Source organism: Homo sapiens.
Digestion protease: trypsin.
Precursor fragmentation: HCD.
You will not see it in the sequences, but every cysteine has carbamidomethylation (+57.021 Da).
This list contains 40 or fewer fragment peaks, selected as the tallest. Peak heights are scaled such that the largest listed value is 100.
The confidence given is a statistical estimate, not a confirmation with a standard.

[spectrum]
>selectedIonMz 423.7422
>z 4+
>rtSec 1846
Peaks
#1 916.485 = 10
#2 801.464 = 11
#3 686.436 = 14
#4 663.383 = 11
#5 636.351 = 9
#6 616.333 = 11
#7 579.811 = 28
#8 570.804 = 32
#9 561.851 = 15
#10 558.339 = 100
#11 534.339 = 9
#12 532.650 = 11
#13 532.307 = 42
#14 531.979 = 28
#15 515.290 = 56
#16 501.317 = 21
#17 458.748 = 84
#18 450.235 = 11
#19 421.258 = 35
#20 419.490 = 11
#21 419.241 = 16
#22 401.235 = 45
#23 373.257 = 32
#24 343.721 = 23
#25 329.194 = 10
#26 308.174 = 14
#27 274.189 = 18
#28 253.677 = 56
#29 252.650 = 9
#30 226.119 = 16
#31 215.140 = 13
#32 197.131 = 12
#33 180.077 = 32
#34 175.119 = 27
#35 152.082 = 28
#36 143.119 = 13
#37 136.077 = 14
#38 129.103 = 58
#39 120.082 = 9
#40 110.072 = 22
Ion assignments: 175.119 (y1 +R); 274.189 (y2 +V); 373.257 (y3 +V); 501.317 (y4 +Q); 558.339 (y5 +G); 686.436 (y6 +K); 343.721 (y6++); 801.464 (y7 +D); 401.235 (y7++); 916.485 (y8 +D); 458.748 (y8++); 515.290 (y9++ +L); 579.811 (y10++ +E); 636.351 (y11++ +I); 180.077 (b1 +(+42.01)-H); 308.174 (b2 +K); 421.258 (b3 +I); 534.339 (b4 +I); 663.383 (b5 +E); 450.235 (y8-NH3++); 570.804 (y10-H2O++); 152.082 (a1); 419.241 (precursor-H2O++++); 419.490 (precursor-NH3++++); 110.072 (immonium H)
Candidate peptides:
- (+42.01)-HKIIELDDKGQVVR | secure, 99%
Molecular formula: C74H126N22O23
Precursor error: +1.8 ppm
Species: Homo sapiens
Order not shown by the fragments: none